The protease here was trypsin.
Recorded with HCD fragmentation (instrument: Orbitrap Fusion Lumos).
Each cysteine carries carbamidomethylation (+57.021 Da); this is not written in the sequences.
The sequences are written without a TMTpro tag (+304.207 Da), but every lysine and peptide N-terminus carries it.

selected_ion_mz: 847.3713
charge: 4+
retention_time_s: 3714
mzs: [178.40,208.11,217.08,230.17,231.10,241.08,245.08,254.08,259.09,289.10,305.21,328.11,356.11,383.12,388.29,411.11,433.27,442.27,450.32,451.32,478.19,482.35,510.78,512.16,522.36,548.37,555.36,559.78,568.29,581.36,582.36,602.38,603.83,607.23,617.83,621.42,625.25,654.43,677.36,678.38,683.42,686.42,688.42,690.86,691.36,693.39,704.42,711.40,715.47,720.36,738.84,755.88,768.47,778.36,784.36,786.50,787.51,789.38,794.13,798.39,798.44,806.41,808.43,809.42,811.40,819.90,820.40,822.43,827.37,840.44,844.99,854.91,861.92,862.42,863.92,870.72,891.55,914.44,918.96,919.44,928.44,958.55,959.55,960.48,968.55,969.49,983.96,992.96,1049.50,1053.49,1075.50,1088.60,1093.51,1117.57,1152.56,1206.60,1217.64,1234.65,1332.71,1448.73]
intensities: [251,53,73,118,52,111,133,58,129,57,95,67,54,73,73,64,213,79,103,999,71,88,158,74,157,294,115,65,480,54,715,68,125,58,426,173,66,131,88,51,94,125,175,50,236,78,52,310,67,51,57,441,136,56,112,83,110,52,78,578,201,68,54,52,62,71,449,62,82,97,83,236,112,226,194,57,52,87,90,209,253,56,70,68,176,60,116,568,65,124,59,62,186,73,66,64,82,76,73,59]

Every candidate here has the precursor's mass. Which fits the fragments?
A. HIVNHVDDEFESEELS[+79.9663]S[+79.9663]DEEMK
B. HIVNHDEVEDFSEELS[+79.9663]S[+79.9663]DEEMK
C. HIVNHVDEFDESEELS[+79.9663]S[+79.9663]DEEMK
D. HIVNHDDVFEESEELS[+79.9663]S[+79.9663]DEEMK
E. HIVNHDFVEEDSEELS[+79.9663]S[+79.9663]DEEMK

It's D: HIVNHDDVFEESEELS[+79.9663]S[+79.9663]DEEMK. Matching b and y ions: 16 for A, 14 for B, 14 for C, 19 for D and 14 for E.

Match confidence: very likely, 95%
What each peak is:
ion	m/z
y(1)	451.32
y(2)	582.36
y(3)	711.40
y(4)	840.44
b(1)	442.27
b(2)	555.36
b(3)	654.43
b(4)	768.47
b(6)(2+)	510.78
b(7)(2+)	568.29
b(8)	1234.65
b(8)(2+)	617.83
b(9)(2+)	691.36
b(10)(2+)	755.88
b(11)(2+)	820.40
b(12)(2+)	863.92
b(13)(2+)	928.44
b(14)(2+)	992.96
b(15)(2+)	1049.50
y(3)-H2O	693.39
y(4)-H2O	822.43
b(7)-H2O	1117.57
b(7)-NH3(2+)	559.78
b(11)-H2O(2+)	811.40
b(12)-H2O(2+)	854.91
b(13)-H2O(2+)	919.44
b(14)-H2O(2+)	983.96
internal-ES	217.08
internal-EE-CO	231.10
internal-EE-H2O	241.08
internal-DE	245.08
internal-EE	259.09
tag ion	305.21